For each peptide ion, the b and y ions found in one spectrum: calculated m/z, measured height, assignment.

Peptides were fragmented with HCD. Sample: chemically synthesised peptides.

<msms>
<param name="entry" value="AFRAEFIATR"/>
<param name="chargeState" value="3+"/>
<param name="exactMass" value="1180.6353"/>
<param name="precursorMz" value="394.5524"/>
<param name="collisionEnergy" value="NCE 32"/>
<peak_mz>175.119 219.113 276.167 288.150 304.182 347.204 375.214 404.222 446.251 460.288 482.272 555.806 575.294 607.356 722.362 736.399 807.436 835.446</peak_mz>
<ab>32 2 15 2 2 100 10 1 5 28 7 11 67 8 37 2 5 1</ab>
<label>"y1" "b2" "y2" "b5²⁺" "y5²⁺" "y3" "b3" "y7²⁺" "b4" "y4" "y8²⁺" "y9²⁺" "b5" "y5" "b6" "y6" "y7" "b7"</label>
</msms>

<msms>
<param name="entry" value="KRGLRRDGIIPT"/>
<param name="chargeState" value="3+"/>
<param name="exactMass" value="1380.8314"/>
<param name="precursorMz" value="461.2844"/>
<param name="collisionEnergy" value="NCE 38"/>
<peak_mz>120.066 217.118 285.203 306.209 330.202 342.225 384.259 441.773 470.283 526.825 583.367 611.410</peak_mz>
<ab>2 100 2 1 2 62 13 6 23 36 17 2</ab>
<label>"y1" "y2" "b2" "b5²⁺" "y3" "b3" "b6²⁺" "b7²⁺" "b8²⁺" "b9²⁺" "b10²⁺" "b5"</label>
</msms>

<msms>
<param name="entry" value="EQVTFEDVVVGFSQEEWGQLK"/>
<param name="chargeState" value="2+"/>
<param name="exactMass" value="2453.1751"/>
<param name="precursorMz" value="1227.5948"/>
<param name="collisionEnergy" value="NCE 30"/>
<peak_mz>147.113 258.108 260.197 357.177 445.277 458.225 605.293 631.356 760.399 849.362 889.441 948.431 1017.500 1047.499 1104.532 1251.600 1308.622 1407.690 1506.759 1605.827 1720.854</peak_mz>
<ab>2 28 6 15 23 8 9 27 18 13 12 19 9 13 30 18 100 57 34 9 3</ab>
<label>"y1" "b2" "y2" "b3" "y4" "b4" "b5" "y5" "y6" "b7" "y7" "b8" "y8" "b9" "y9" "y10" "y11" "y12" "y13" "y14" "y15"</label>
</msms>

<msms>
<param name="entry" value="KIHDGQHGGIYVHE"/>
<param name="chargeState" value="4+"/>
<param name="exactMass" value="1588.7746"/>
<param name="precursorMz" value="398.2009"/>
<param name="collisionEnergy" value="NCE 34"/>
<peak_mz>148.060 190.126 242.186 247.640 272.809 274.129 276.150 285.119 291.816 310.823 330.671 366.177 379.245 384.188 387.693 408.709 450.206 456.222 465.731 487.901 494.272 522.273 547.251 548.762 603.804 606.276 660.335 717.357 774.378</peak_mz>
<ab>16 4 2 2 5 11 5 100 2 2 7 5 2 22 8 2 8 4 17 2 1 9 17 2 2 3 2 2 5</ab>
<label>"y1" "b3²⁺" "b2" "b4²⁺" "b7³⁺" "y4²⁺" "b5²⁺" "y2" "b8³⁺" "b9³⁺" "y5²⁺" "y10³⁺" "b3" "y3" "y7²⁺" "b7²⁺" "y12³⁺" "y8²⁺" "b9²⁺" "y13³⁺" "b4" "b10²⁺" "y4" "y10²⁺" "b11²⁺" "y11²⁺" "y5" "y6" "y7"</label>
</msms>

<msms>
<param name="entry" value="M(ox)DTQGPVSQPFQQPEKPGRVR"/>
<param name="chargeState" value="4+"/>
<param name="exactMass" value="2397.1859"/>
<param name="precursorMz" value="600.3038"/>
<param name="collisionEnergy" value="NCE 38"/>
<peak_mz>175.119 263.070 274.187 292.685 356.732 364.117 469.780 480.269 492.176 533.809 549.197 584.363 597.839 646.250 671.373 719.899 745.319 783.929 827.445 832.351 876.979 925.505 938.553 954.016 1066.612</peak_mz>
<ab>11 16 3 3 7 6 22 5 4 5 33 11 16 4 22 100 4 3 14 1 2 2 14 2 2</ab>
<label>"y1" "b2" "y2" "y5²⁺" "y6²⁺" "b3" "y8²⁺" "y12³⁺" "b4" "y9²⁺" "b5" "y5" "y10²⁺" "b6" "y11²⁺" "y12²⁺" "b7" "y13²⁺" "y14²⁺" "b8" "y15²⁺" "y16²⁺" "y8" "y17²⁺" "y9"</label>
</msms>

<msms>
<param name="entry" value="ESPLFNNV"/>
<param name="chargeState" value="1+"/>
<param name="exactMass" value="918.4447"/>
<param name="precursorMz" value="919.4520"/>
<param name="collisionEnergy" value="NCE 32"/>
<peak_mz>217.082 232.129 314.135 346.172 427.219 493.241 574.287 606.325 688.330 703.377 802.373</peak_mz>
<ab>9 37 19 22 52 27 24 4 11 100 4</ab>
<label>"b2" "y2" "b3" "y3" "b4" "y4" "b5" "y5" "b6" "y6" "b7"</label>
</msms>

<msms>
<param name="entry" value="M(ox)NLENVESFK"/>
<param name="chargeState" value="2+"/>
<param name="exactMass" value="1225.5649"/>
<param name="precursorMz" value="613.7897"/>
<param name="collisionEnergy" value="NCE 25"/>
<peak_mz>147.113 262.086 294.181 375.170 381.213 483.251 504.212 510.256 609.324 618.255 717.324 723.367 846.366 852.410 933.398 965.494 1079.537</peak_mz>
<ab>11 71 11 43 31 2 10 31 17 4 7 50 3 100 1 61 16</ab>
<label>"y1" "b2" "y2" "b3" "y3" "y8²⁺" "b4" "y4" "y5" "b5" "b6" "y6" "b7" "y7" "b8" "y8" "y9"</label>
</msms>

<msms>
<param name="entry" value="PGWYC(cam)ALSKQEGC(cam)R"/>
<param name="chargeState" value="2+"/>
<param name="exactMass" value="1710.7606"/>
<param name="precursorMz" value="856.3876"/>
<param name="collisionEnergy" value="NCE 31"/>
<peak_mz>155.081 175.119 335.150 341.161 392.171 504.224 521.214 524.764 604.779 649.272 664.255 686.311 735.292 777.367 779.350 807.861 848.376 864.399 935.408 977.483 1048.520 1063.503 1191.562 1208.551 1320.604 1371.614 1557.694 1614.715</peak_mz>
<ab>15 29 3 73 27 29 18 3 19 37 14 36 20 30 45 48 31 100 8 55 65 5 10 87 5 48 4 3</ab>
<label>"b2" "y1" "y2" "b3" "y3" "b4" "y4" "y9²⁺" "y10²⁺" "y5" "b5" "y11²⁺" "b6" "y6" "y12²⁺" "y13²⁺" "b7" "y7" "b8" "y8" "y9" "b9" "b10" "y10" "b11" "y11" "y12" "y13"</label>
</msms>

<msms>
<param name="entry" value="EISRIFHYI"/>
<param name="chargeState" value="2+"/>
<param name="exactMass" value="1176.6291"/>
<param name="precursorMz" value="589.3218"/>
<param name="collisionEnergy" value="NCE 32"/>
<peak_mz>132.102 295.165 432.224 442.243 468.259 486.267 523.775 524.801 599.351 746.420 883.478 935.510</peak_mz>
<ab>3 36 8 82 5 8 20 4 8 79 100 14</ab>
<label>"y1" "y2" "y3" "b7²⁺" "y7²⁺" "b4" "b8²⁺" "y8²⁺" "b5" "b6" "b7" "y7"</label>
</msms>